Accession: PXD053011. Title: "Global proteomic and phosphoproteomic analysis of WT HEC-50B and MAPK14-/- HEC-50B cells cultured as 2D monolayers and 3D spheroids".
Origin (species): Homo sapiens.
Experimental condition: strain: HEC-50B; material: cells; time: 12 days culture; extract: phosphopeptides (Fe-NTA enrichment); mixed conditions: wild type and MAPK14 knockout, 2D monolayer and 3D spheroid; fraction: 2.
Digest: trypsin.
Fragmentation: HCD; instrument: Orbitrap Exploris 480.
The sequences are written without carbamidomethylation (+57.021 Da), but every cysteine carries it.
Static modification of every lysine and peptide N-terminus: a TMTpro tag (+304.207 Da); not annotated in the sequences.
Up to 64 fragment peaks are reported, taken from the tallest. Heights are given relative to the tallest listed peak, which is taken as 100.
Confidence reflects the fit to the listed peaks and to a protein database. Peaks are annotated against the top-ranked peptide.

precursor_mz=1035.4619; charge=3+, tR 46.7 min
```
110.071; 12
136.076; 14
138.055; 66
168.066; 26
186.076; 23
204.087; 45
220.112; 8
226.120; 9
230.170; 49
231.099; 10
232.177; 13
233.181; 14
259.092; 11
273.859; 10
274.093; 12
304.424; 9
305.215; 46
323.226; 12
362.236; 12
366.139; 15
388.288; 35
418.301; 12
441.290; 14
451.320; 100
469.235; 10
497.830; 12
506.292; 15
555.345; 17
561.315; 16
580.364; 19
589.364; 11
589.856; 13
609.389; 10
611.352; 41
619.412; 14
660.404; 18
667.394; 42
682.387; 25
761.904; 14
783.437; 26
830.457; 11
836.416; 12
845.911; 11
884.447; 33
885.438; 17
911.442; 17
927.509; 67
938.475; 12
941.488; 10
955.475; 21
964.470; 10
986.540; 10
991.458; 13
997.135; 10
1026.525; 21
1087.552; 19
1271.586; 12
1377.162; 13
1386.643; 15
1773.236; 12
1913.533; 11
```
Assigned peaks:
- y_1 +K, 451.320
- y_2 +E, 580.364
- y_3 +S, 667.394
- y_4 +Y, 830.457
- y_5 +P, 927.509
- b_3++ +KGS, 441.290
- b_4++ +L, 497.830
- b_5++ +D, 555.345
- y_8-H3PO4, 1271.586
- b_6-H3PO4++, 589.856
- b_9-H3PO4++, 761.904
- imm Y, 136.076
- tag ion, 305.215
ID: KGSLDS[Phospho]DNDDS[Phospho]DCPYSEK
Conf.: 99%
Modified residues: phosphorylation on S6 and phosphorylation on S11; Chemical formula: C104[13C]21H199N25[15N]6O53P2S; Monoisotopic mass: 3103.3552 Da; Explained intensity: 31%; Backbone bonds with an ion: 8 of 17; Source protein: Electrogenic sodium bicarbonate cotransporter 1 (SLC4A4, Q9Y6R1); Organism: Homo sapiens; Precursor neutral mass: 3103.364 Da; Order not fixed by the main ion series: K1-S3, S6-C13